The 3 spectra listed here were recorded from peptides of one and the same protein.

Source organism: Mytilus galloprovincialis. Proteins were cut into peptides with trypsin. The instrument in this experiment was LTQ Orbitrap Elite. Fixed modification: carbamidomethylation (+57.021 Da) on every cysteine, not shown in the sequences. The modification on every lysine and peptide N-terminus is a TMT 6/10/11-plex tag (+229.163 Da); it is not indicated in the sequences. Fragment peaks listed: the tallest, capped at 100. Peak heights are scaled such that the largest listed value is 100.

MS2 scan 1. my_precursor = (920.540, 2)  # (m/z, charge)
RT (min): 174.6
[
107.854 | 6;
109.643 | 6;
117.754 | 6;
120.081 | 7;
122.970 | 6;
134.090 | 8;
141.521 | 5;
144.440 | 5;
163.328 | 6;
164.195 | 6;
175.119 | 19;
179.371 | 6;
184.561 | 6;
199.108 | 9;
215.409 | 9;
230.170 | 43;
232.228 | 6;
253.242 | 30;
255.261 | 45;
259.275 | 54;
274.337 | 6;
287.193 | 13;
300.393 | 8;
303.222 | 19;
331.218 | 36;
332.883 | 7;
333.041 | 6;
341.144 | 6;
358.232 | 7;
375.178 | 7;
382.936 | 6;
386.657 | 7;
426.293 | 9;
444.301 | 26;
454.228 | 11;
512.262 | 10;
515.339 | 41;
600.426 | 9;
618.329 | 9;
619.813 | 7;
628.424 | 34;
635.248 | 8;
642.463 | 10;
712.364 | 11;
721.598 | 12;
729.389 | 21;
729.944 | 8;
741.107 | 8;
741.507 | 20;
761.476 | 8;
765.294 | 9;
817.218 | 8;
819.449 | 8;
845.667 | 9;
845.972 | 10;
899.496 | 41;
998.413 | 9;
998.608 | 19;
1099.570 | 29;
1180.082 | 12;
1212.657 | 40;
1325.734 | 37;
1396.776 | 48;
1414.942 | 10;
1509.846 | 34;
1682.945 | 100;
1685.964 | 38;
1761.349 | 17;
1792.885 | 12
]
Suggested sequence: TIAIIAEGIPENLTR
Probability: 99%
Lower-ranked matches: -
Ion assignments: y13 = 1396.776, whole tag = 230.170, b3 = 515.339, y8 = 899.496, y11 = 1212.657, y12 = 1325.734, b1 = 331.218, b4 = 628.424, y10 = 1099.570, b2 = 444.301, y6 = 729.389, b5 = 741.507, y1 = 175.119, b8 = 998.608, a1 = 303.222, y6-NH3 = 712.364, internal IPEN = 454.228, b2-H2O = 426.293, a4 = 600.426, internal PEN = 341.144

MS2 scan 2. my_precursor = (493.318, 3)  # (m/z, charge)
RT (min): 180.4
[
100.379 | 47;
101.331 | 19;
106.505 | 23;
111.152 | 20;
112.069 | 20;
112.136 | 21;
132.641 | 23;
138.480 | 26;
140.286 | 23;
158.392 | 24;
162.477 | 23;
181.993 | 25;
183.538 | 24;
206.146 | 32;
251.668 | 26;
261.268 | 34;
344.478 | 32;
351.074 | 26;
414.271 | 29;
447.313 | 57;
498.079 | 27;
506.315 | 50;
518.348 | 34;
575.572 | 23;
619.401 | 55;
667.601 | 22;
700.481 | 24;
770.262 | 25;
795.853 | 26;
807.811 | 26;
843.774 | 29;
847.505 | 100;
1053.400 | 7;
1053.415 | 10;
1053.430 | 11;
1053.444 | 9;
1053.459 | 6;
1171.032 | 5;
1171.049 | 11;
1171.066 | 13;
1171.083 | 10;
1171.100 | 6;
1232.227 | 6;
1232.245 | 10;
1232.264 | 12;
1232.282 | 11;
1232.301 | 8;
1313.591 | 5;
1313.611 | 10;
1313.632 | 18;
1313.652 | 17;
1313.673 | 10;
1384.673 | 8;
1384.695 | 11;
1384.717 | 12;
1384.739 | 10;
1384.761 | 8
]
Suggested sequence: IYILDLAAK
Probability: 98%
Lower-ranked matches: -
Ion assignments: b5 = 847.505, y2 = 447.313, b3 = 619.401, b2 = 506.315, y3 = 518.348

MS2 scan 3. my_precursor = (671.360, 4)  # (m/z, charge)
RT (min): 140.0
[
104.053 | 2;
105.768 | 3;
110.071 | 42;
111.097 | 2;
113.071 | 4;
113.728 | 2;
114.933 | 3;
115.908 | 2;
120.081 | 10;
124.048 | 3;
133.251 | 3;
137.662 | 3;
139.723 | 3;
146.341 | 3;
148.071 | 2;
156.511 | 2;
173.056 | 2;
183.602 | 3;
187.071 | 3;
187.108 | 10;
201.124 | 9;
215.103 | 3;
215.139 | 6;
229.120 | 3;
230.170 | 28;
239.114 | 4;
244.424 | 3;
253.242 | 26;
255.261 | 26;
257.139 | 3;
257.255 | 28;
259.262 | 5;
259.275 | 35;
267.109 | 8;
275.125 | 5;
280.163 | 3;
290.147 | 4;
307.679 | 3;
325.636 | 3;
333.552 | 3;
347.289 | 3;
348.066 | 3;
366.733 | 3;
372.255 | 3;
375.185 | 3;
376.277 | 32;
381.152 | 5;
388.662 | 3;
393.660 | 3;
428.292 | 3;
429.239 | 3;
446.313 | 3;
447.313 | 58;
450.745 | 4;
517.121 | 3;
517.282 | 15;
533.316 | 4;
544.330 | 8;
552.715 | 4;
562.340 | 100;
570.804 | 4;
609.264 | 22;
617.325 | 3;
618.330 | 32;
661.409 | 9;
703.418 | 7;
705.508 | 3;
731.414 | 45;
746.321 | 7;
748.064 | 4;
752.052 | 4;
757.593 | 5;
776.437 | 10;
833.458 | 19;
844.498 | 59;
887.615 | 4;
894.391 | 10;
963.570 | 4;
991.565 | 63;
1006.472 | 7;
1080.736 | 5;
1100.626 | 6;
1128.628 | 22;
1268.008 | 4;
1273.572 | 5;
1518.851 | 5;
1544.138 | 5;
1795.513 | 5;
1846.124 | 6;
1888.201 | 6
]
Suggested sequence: TADTILFHHEGGIDIGDVDAK
Probability: 99%
Lower-ranked matches: -
Ion assignments: y3 = 562.340, b7 = 991.565, b6 = 844.498, y2 = 447.313, b5 = 731.414, immonium H = 110.071, b4 = 618.330, y1 = 376.277, whole tag = 230.170, b8 = 1128.628, y6 = 833.458, b3 = 517.282, y5 = 776.437, internal DV-CO = 187.108, immonium F = 120.081, y4 = 661.409, internal ID-CO = 201.124, y3-H2O = 544.330, internal HE = 267.109, a5 = 703.418, a8 = 1100.626, internal TI = 215.139, internal HEGG = 381.152, internal HH = 275.125, internal HE-CO = 239.114, a7 = 963.570, b15 3+ = 617.325, internal ID = 229.120, internal DV = 215.103, internal AD = 187.071, internal GD = 173.056

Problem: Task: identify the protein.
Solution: ATP-citrate synthase (MGAL_10B008351, A0A8B6DV70).

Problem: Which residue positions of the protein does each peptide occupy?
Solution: TADTILFHHEGGIDIGDVDAK (124-144), IYILDLAAK (208-216), TIAIIAEGIPENLTR (579-593).

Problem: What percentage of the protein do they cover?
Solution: 4% coverage, from 45 of 1095 residues.